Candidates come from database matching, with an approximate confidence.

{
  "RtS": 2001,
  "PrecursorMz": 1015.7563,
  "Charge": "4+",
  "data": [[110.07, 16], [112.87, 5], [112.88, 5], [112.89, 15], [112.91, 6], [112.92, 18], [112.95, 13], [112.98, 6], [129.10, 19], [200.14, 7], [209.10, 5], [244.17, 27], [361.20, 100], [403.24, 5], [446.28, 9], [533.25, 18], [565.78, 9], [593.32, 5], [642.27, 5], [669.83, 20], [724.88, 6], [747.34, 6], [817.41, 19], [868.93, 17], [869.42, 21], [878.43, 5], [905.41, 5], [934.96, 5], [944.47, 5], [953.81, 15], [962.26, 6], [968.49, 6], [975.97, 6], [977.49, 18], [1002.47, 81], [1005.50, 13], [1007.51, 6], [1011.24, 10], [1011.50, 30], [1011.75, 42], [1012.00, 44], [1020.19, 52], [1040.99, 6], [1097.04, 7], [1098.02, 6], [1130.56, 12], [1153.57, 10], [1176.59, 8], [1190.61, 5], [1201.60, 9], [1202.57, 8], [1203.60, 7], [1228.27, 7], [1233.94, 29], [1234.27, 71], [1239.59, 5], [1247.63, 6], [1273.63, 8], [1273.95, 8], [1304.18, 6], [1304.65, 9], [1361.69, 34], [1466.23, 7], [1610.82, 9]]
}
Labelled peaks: y2 at 361.20, y4 at 533.25, y6 at 747.34, y8 at 905.41, y9 at 1002.47, y10 at 1130.56, y10(2+) at 565.78, y11 at 1201.60, y12(2+) at 669.83, y21(3+) at 817.41, b10(2+) at 593.32, b14 at 1610.82, b17(2+) at 1005.50, b20(2+) at 1190.61, b21(2+) at 1247.63, b22(2+) at 1304.18, b23(2+) at 1361.69, b24(3+) at 953.81, b25(3+) at 977.49, b26(3+) at 1020.19, b31(3+) at 1176.59, b33(3+) at 1233.94, p-H2O(4+) at 1011.24, p-NH3(4+) at 1011.50, internal-AK at 200.14, internal-HA at 209.10, imm. H at 110.07, p-NH3(4+) isotope at 1011.75, p-NH3(4+) 2nd isotope at 1012.00, b33(3+) isotope at 1234.27
Match: VHIRDFFAQANPVDQRDWALNIDHAKPGTVDGDWR
Match confidence: strong
Formula: C181H267N55O53
Calculated monoisotopic mass: 4058.9888 Da
Bonds covered: 14 of 34
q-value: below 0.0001
Source protein: beta-galactosidase (Amuc_0824, B2UQC2)
Measured neutral mass: 4058.996 Da
Residues the ladder does not order: V1-A10, N11-D14, Q15-D17, W18-L20, G28-T29, V30-D31, G32-D33, W34-R35

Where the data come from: The sample originates from Akkermansia muciniphila ATCC BAA-835. Recorded for this sample: strain: MucT (ATCC BAA-835); material: cells; medium: basal medium; treatment: vehicle control; time: 21 h. Protein cleavage by trypsin. Fragmentation by HCD; spectra measured on Orbitrap Exploris 480.